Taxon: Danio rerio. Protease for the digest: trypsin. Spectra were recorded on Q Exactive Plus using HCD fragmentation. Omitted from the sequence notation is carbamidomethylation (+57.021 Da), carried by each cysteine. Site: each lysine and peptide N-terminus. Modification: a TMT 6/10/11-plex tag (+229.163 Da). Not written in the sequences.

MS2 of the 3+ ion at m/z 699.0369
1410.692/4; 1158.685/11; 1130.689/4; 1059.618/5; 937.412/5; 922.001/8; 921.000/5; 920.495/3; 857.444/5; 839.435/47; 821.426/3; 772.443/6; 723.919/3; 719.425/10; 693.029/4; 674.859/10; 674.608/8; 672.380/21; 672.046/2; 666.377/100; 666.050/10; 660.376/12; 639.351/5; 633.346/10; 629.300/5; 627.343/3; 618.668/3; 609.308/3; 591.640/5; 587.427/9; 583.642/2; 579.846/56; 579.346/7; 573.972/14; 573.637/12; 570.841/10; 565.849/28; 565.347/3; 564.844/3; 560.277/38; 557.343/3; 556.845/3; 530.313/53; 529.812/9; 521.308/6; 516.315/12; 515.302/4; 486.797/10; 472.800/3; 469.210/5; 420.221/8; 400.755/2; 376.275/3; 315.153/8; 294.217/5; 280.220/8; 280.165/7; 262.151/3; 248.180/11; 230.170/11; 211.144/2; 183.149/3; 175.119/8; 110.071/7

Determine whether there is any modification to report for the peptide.
Yes, report phosphorylation on S10.

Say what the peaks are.
175.119: y1; 262.151: y2; 560.277: y5; 937.412: y8; 469.210: y8++; 587.427: b1; 294.217: b1++; 486.797: b5++; 1059.618: b6; 530.313: b6++; 1158.685: b7; 579.846: b7++; 629.300: y6-H3PO4; 315.153: y6-H3PO4++; 839.435: y8-H3PO4; 420.221: y8-H3PO4++; 1410.692: y14-H3PO4; 521.308: b6-H2O++; 570.841: b7-H2O++; 719.425: b10-H3PO4++; 1130.689: a7; 666.377: p-H3PO4+++; 693.029: p-H2O+++; 183.149: int PL-CO; 211.144: int PL; 230.170: tag ion

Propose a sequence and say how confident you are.
KPSSNSVPLS[Phospho]PSNSR, probability 99%

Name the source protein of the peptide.
PHD finger protein 3 isoform X1 (phf3, A0AC58H2V9), residues 525 to 539.